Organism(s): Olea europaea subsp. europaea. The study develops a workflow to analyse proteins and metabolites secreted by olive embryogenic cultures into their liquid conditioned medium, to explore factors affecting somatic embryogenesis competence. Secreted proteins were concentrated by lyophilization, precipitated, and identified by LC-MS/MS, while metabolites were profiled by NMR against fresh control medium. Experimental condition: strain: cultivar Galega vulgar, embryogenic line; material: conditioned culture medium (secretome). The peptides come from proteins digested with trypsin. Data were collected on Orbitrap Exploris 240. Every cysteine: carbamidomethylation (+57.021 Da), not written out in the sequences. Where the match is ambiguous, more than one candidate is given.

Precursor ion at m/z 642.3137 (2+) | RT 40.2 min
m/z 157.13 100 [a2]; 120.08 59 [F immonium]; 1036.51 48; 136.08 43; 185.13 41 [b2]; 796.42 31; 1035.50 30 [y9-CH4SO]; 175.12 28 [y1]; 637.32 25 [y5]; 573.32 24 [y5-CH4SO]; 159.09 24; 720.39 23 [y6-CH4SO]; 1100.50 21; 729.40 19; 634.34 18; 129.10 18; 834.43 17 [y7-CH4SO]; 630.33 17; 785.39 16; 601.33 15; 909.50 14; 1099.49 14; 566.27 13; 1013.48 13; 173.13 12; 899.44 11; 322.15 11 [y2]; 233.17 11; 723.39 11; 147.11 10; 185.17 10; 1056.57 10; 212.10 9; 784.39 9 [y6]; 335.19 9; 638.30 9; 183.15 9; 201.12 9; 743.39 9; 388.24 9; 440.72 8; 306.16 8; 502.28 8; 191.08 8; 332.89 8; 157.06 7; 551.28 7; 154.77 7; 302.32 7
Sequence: AISNNFAMLM[+15.9949]R, weak or AISNNFAM[+15.9949]LMR, weak
Protein match: Beta-xylosidase alpha-L-arabinofuranosidase 2-like (OLEA9_A062204, A0A8S0P6X0)
Species: Olea europaea